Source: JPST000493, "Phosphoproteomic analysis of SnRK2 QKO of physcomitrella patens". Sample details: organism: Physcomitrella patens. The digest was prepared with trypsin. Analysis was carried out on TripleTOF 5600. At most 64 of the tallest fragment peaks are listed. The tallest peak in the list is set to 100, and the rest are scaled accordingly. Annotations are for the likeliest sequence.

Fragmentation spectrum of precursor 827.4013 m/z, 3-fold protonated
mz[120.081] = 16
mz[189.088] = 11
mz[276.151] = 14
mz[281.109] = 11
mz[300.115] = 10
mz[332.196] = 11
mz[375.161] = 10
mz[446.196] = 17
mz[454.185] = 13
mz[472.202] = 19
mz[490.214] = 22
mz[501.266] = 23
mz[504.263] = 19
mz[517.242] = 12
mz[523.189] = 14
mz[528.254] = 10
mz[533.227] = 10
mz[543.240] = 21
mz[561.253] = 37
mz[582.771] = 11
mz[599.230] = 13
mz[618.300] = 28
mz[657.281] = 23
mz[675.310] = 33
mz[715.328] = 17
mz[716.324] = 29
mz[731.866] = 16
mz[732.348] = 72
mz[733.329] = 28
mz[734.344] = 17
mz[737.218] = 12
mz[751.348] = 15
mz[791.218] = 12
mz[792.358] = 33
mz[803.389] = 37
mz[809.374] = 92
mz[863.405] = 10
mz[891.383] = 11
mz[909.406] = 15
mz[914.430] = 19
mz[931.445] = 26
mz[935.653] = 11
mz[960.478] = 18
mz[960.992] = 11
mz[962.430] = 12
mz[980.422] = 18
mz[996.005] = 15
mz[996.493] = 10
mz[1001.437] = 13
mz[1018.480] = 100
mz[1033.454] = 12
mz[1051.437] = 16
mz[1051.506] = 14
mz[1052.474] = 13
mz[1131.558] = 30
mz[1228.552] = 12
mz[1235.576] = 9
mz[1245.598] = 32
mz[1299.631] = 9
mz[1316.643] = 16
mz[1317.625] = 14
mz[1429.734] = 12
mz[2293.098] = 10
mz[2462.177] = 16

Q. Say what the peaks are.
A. 276.151 (y2) | 504.263 (y4) | 618.300 (y5) | 732.348 (y6) | 803.389 (y7) | 931.445 (y8) | 1018.480 (y9) | 1131.558 (y10) | 1245.598 (y11) | 1316.643 (y12) | 1429.734 (y13) | 960.478 (y19++) | 996.005 (y20++) | 189.088 (b2) | 490.214 (b5) | 561.253 (b6) | 909.406 (b10) | 980.422 (b11) | 1235.576 (b14) | 715.328 (y6-NH3) | 914.430 (y8-NH3) | 1001.437 (y9-NH3) | 1299.631 (y12-NH3) | 300.115 (b3-H2O) | 472.202 (b5-H2O) | 543.240 (b6-H2O) | 657.281 (b8-H2O) | 891.383 (b10-H2O) | 962.430 (b11-H2O) | 1033.454 (b12-H2O)

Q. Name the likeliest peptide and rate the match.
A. STETAAGGYAAALANLSQANNDLEK, high

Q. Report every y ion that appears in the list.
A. y2, y4, y5, y6, y7, y8, y9, y10, y11, y12, y13, y19 and y20.

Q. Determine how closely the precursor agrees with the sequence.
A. Calc. m/z 827.4015, error -0.2 ppm.

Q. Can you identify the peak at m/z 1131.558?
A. m/z 1131.558, ion y10, the last 10 residues (LSQANNDLEK), charge 1+.